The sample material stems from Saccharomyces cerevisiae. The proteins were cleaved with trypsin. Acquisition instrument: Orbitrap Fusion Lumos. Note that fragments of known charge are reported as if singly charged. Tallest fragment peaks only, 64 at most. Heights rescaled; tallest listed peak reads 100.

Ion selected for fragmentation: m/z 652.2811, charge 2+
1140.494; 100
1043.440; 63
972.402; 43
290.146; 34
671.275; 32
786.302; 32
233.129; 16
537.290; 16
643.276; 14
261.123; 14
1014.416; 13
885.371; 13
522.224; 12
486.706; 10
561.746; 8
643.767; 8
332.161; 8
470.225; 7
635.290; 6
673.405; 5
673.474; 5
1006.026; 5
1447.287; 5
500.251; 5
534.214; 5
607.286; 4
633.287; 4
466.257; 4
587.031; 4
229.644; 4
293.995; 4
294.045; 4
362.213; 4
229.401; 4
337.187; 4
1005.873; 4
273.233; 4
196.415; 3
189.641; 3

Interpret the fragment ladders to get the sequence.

The precursor at m/z 652.2811 with charge 2+ has a neutral mass of 1302.548 Da.

Here is the y series, read from the C-terminus and starting from water plus a proton (19.018):
y2 290.146: +271.128 = a gap (could be D + R, in either order)
y4 534.214: +244.068 = a gap (could be D + E, in either order)
y5 671.275: +137.061 = H
y6 786.302: +115.027 = D
y7 885.371: +99.069 = V
y8 972.402: +87.031 = S
y9 1043.440: +71.038 = A
y10 1140.494: +97.054 = P
Gap between the last y ion and the whole peptide (MH+): 163.06 = Y

b series (read from the N-terminus; start 1.007, a proton):
b2 261.123: +260.116 = a gap (could be L/I + M(+15.99), or P + Y, in either order)
b3 332.161: +71.038 = A
b 633.287: +301.126 = a gap (could be D + W, in either order)
b 1014.416: +381.129 = residues not identified by this step
Step from the last b ion to MH+ less water: 271.13 = a gap (could be D + R, in either order)

These steps get as far as YPASVDH<244.068><271.128>, leaving the gaps open.

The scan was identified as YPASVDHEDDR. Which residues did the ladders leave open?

The gap of 244.068 is ED, calculated 244.070.
The gap of 271.128 is DR, calculated 271.128.
Peptide mass: 1302.548 Da (calculated).

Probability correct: 99%
Explained peaks:
290.15: y2
534.21: y4
671.28: y5
786.30: y6
885.37: y7
972.40: y8
486.71: y8^2
1043.44: y9
522.22: y9^2
1140.49: y10
261.12: b2
332.16: b3
633.29: b6
1014.42: b9
561.75: y10-18^2
500.25: b5-18
233.13: a2
643.28: prec-18^2
643.77: prec-17^2
470.23: int PASVD
607.29: int PASVDH